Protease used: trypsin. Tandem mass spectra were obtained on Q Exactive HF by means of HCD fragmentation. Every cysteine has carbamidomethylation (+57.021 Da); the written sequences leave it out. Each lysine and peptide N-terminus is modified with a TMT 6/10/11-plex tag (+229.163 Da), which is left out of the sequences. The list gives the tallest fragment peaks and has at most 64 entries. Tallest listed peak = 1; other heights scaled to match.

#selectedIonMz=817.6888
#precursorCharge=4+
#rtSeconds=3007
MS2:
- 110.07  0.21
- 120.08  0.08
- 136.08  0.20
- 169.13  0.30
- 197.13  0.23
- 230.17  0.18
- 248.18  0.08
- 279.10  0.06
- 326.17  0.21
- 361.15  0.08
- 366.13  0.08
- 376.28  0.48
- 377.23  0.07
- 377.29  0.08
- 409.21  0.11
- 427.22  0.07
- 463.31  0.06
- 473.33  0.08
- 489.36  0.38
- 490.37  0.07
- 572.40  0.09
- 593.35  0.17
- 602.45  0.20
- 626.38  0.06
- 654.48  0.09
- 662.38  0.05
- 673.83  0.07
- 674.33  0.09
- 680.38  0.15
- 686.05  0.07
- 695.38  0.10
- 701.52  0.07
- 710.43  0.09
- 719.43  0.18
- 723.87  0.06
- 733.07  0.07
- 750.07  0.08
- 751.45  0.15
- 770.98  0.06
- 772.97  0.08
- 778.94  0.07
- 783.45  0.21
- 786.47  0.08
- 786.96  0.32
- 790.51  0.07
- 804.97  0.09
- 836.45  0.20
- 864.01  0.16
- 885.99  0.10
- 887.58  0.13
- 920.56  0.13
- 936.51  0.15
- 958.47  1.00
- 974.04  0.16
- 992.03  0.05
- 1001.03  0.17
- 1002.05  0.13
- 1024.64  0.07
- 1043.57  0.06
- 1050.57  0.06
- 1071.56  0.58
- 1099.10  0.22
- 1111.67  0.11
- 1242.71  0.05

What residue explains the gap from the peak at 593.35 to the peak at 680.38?
Gap: 87.03 | Match: serine (S) | Residue mass: 87.03

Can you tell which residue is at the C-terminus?
Lysine [K].

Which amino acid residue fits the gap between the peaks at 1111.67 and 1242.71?
The observed gap, 131.04, agrees with the residue mass of methionine (M), 131.04.

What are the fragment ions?
110.07 (immonium H), 136.08 (immonium Y), 169.13 (internal PV-CO), 197.13 (internal PV), 230.17 (cleaved tag), 279.10 (internal YD), 326.17 (internal DIP), 366.13 (internal SYD), 376.28 (y1), 489.36 (y2), 593.35 (b3), 602.45 (y3), 680.38 (b4), 701.52 (y4), 733.07 (y18³⁺), 778.94 (y12²⁺), 836.45 (y13²⁺), 885.99 (y14²⁺), 887.58 (y6), 936.51 (y15²⁺), 958.47 (b6), 992.03 (y16-H2O²⁺), 1001.03 (y16²⁺), 1024.64 (y7), 1043.57 (a7), 1050.57 (y17²⁺), 1071.56 (b7), 1099.10 (y18²⁺), 1111.67 (y8), 1242.71 (y9)

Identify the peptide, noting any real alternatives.
YTVSYDIPVETVDSNLMSHADVIIK
Reliability: very strong, 99%

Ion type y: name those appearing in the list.
y1, y2, y3, y4, y6, y7, y8, y9, y12, y13, y14, y15, y16, y17 and y18.

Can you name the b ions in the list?
b3, b4, b6 and b7.

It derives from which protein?
Basement membrane-specific heparan sulfate proteoglycan core protein (Lama1, D4A409), residues 596 to 620.